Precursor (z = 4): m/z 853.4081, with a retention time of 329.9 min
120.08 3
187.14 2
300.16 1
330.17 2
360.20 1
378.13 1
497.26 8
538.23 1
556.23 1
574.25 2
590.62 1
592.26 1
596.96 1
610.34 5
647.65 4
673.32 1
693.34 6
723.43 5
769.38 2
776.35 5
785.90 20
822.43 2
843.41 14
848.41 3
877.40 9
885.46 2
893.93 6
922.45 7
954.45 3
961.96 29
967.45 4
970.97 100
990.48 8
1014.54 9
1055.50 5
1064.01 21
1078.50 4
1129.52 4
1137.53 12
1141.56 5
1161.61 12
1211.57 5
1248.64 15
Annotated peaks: 360.20 = y3 +QGR, 497.26 = y4 +H, 610.34 = y5 +I, 723.43 = y6 +L, 1014.54 = y8 +YQ, 1161.61 = y9 +F, 1248.64 = y10 +S, 785.90 = y13²⁺ +GQH, 843.41 = y14²⁺ +N[+0.9840], 893.93 = y15²⁺ +T, 922.45 = y16²⁺ +G, 970.97 = y17²⁺ +P, 647.65 = y17³⁺, 1064.01 = y19²⁺ +GE, 330.17 = b3 +TLD, 592.26 = b5 +FD, 877.40 = b8 +VGE, 990.48 = b9 +I, 1137.53 = b10 +F, 961.96 = y17-H2O²⁺, 1055.50 = y19-NH3²⁺, 574.25 = b5-H2O, 673.32 = b6-H2O, 187.14 = a2, 300.16 = internal-GEI, 378.13 = internal-DFD, 120.08 = imm(F)
Assignment: TLDFDVGEIFFGEPGTN[+0.9840]GQHSFYQLIHQGR (confidence 0.99)
Formula: C155H220N40O48
Intensity explained: 86%
Backbone bonds with an ion: 18 of 29
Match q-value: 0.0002
Observed mass: 3409.603 Da

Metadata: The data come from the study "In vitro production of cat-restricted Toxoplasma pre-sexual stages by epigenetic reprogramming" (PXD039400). The study's record names Homo sapiens and Toxoplasma gondii RH. Experimental condition: strain: RH AP2XII-1 mAID / AP2XI-2 mAID; material: infected human foreskin fibroblast cells; genotype: AP2XII-1 and AP2XI-2 conditional double knockdown (auxin-inducible degron); treatment: indole-3-acetic acid (AP2 depletion); time: 48 h; medium: DMEM with 10% fetal bovine serum. Digestion enzyme: trypsin. Instrument for these spectra: Q Exactive HF.